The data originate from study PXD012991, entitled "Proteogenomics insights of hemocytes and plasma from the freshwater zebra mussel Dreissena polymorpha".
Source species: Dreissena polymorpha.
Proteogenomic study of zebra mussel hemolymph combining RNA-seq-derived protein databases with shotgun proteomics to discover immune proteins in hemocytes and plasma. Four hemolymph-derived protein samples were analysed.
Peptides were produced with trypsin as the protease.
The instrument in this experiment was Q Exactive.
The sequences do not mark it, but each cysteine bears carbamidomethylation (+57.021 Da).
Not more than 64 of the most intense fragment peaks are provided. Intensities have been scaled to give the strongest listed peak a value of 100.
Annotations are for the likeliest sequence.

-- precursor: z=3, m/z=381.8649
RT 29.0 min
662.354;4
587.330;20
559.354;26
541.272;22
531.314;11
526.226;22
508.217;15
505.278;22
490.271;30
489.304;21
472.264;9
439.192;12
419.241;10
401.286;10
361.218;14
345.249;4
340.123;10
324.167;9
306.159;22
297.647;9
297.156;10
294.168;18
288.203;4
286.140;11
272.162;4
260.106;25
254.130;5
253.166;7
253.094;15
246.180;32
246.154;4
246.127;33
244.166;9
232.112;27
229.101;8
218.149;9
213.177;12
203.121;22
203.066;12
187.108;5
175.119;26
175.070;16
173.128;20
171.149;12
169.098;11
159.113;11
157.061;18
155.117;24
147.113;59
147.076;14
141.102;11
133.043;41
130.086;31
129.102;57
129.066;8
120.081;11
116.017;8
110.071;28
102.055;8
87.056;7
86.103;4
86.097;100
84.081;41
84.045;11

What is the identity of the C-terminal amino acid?
Residue: lysine (K).

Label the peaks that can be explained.
147.113 [y1 +K]; 246.180 [y2 +V]; 345.249 [y3 +V]; 173.128 [y3(2+)]; 505.278 [y4 +C]; 187.108 [b2 +SV]; 324.167 [b3 +H]; 439.192 [b4 +D]; 526.226 [b5 +S]; 129.102 [y1-H2O]; 130.086 [y1-NH3]; 169.098 [b2-H2O]; 306.159 [b3-H2O]; 508.217 [b5-H2O]; 159.113 [a2]; 340.123 [internal HDS]; 84.081 [imm K-NH3]; 86.097 [imm L/I]; 110.071 [imm H]; 133.043 [imm C(cam)]

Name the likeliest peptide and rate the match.
1. SVHDSLCVVK (0.99)

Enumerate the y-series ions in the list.
y1, y2, y3 and y4.

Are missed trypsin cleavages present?
No.